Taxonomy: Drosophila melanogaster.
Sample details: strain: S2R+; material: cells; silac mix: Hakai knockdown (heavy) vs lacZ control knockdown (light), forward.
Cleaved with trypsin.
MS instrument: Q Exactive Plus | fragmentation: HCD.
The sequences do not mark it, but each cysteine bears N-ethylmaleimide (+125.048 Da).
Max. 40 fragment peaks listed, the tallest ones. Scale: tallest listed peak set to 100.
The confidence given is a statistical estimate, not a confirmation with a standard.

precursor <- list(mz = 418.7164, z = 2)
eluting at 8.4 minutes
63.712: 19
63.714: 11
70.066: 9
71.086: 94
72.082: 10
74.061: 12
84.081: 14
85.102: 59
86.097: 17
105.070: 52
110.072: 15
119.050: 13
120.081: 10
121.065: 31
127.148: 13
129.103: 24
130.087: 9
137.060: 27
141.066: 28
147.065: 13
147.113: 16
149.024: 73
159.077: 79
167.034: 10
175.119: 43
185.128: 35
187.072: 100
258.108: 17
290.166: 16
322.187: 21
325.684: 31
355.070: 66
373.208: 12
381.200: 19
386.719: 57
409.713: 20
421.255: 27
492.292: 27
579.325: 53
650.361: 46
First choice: GEASAVHR[+10.0083]
Match confidence: 0.99
Modified residues: a heavy SILAC label on R8; Formula: C27[13C]6H55N9[15N]4O12; Explained intensity: 41%; Bond coverage: 6 of 7; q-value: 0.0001
Assigned peaks: 187.072: b2; 159.077: a2; 579.325: y5; 650.361: y6; 185.128: y1; 325.684: y6++; 492.292: y4; 421.255: y3; 322.187: y2; 409.713: precursor-H2O++; 381.200: y7-H2O++; 258.108: b3; 290.166: y5++; 110.072: imm(H); 72.082: imm(V)